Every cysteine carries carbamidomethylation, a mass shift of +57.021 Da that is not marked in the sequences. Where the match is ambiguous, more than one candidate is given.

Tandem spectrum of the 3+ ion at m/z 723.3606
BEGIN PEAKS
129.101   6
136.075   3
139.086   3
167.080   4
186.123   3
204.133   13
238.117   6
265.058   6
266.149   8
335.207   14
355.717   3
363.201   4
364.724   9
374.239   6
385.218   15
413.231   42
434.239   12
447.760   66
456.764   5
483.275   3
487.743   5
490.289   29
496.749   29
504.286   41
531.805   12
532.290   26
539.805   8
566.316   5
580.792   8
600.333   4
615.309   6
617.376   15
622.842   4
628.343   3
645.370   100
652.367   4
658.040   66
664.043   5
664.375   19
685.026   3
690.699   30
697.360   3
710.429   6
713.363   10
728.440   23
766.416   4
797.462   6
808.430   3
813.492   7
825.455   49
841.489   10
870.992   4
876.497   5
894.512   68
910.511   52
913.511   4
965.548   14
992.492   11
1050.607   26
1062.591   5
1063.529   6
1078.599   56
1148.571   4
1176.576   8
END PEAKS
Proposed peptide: RIDFIPVS(+79.97)PAPS(+79.97)PTRGIGK
Estimated probability: 99%
Not ruled out: none
Calculated monoisotopic mass: 2167.0592 Da; Error: +0.4 ppm; Cleavages seen: 10 of 18; Protein match: PPP2R1A-PPP2R2A-interacting phosphatase regulator 1 (PABIR1, Q96E09); Organism: Homo sapiens; Neutral mass: 2167.060 Da; Order not shown by the fragments: R1-D3, P6-V7, P11-S12, P13-R15, G16-I17, G18-K19
Peak annotations:
BEGIN PEAKS
129.101   6 y1-H2O
136.075   3 ?
139.086   3 ?
167.080   4 ?
186.123   3 y2-H2O
204.133   13 y2
238.117   6 ?
265.058   6 internal S(+79.97)P
266.149   8 internal PAP
335.207   14 ?
355.717   3 y7-H2O^2+
363.201   4 b6-NH3^2+
364.724   9 y7^2+
374.239   6 y4
385.218   15 b3
413.231   42 ?
434.239   12 ?
447.760   66 y9-H3PO4^2+
456.764   5 ?
483.275   3 y10-H3PO4^2+
487.743   5 y9-H2O^2+
490.289   29 ?
496.749   29 y9^2+
504.286   41 b9-H3PO4^2+
531.805   12 y11-H3PO4^2+
532.290   26 b4
539.805   8 b10-H3PO4^2+
566.316   5 ?
580.792   8 y11^2+
600.333   4 ?
615.309   6 y12-H3PO4^2+
617.376   15 a5
622.842   4 ?
628.343   3 b5-NH3
645.370   100 b5
652.367   4 ?
658.040   66 ?
664.043   5 ?
664.375   19 ?
685.026   3 ?
690.699   30 precursor-H3PO4^3+
697.360   3 ?
710.429   6 y7-H2O
713.363   10 y14-H3PO4^2+
728.440   23 y7
766.416   4 ?
797.462   6 y8-H3PO4
808.430   3 ?
813.492   7 a7
825.455   49 ?
841.489   10 b7
870.992   4 ?
876.497   5 ?
894.512   68 y9-H3PO4
910.511   52 b8-H3PO4
913.511   4 ?
965.548   14 y10-H3PO4
992.492   11 y9
1050.607   26 ?
1062.591   5 y11-H3PO4
1063.529   6 y10
1078.599   56 b10-H3PO4
1148.571   4 a10
1176.576   8 b10
END PEAKS

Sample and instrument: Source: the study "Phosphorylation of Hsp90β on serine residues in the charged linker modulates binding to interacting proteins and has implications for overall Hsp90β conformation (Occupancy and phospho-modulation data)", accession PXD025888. Sampled organism(s): Homo sapiens. Data were collected on Orbitrap Fusion.